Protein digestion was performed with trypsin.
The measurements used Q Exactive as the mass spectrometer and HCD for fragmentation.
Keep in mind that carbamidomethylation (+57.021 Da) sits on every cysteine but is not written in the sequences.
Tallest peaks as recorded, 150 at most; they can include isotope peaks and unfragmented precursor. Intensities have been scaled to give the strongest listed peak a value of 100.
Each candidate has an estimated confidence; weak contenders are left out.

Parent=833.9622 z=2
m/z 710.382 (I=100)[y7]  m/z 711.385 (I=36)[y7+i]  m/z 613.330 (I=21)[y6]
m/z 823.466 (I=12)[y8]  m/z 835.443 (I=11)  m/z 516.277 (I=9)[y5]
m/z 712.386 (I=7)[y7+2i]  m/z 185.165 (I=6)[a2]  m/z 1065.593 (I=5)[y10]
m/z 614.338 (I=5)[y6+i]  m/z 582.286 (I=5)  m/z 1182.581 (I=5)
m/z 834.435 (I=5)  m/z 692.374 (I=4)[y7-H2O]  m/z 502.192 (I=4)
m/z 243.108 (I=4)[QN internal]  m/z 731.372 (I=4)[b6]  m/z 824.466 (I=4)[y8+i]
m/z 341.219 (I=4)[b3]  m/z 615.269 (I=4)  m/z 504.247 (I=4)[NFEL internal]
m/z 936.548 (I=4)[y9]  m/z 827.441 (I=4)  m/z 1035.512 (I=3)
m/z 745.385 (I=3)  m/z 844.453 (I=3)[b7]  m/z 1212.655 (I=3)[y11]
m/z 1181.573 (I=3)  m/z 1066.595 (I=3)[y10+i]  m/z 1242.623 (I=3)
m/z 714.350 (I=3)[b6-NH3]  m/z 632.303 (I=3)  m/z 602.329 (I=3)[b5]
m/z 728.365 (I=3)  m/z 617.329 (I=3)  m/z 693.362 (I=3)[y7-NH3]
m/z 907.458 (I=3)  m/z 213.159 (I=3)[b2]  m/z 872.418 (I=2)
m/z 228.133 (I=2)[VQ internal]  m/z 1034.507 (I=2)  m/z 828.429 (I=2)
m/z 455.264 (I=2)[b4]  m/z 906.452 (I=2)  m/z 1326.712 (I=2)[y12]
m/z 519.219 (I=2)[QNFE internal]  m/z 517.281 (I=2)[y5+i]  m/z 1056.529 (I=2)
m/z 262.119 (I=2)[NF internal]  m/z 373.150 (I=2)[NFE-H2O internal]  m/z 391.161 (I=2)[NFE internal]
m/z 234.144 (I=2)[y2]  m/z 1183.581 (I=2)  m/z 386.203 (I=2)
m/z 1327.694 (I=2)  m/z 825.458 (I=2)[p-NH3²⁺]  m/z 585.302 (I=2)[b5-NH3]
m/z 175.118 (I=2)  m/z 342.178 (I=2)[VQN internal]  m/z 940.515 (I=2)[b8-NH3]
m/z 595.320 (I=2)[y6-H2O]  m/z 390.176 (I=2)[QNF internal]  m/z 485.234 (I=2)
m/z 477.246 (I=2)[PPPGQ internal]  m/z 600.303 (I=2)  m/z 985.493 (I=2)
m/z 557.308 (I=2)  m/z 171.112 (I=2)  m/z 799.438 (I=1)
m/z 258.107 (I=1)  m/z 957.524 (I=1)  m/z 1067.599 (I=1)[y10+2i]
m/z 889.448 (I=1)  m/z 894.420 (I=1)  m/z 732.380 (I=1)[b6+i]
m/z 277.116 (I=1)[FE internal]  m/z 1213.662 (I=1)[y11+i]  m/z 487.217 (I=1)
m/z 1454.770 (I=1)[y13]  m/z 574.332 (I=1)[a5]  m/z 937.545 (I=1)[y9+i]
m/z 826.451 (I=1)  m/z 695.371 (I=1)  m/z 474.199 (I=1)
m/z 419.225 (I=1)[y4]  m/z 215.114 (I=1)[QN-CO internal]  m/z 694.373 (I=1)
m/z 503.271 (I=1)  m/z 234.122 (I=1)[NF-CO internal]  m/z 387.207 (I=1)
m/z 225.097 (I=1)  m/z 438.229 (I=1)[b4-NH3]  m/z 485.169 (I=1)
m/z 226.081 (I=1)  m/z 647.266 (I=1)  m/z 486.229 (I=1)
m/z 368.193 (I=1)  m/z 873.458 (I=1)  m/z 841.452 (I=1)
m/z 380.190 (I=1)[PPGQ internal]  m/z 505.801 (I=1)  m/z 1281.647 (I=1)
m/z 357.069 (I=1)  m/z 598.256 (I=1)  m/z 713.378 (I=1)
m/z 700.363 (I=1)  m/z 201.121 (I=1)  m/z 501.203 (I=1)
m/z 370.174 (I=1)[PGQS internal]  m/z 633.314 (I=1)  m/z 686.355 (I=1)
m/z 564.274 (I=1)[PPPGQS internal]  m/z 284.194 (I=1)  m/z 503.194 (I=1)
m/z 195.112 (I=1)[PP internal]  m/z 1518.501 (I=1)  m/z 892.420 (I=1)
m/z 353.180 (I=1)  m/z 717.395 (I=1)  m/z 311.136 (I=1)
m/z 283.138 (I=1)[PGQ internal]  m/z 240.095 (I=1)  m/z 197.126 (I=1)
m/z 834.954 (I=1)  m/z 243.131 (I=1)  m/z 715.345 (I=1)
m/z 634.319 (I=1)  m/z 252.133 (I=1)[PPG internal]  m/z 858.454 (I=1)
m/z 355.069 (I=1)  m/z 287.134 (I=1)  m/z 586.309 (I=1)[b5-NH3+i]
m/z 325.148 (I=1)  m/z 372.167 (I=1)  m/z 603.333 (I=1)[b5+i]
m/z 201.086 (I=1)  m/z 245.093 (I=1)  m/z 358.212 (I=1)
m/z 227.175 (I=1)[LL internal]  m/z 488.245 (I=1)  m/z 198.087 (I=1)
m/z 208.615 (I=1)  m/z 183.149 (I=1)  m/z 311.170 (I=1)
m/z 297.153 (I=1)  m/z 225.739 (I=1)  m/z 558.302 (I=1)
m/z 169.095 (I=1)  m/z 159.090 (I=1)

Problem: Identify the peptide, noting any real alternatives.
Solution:
1) LVQNFELLPPPGQSK (confident, 99%)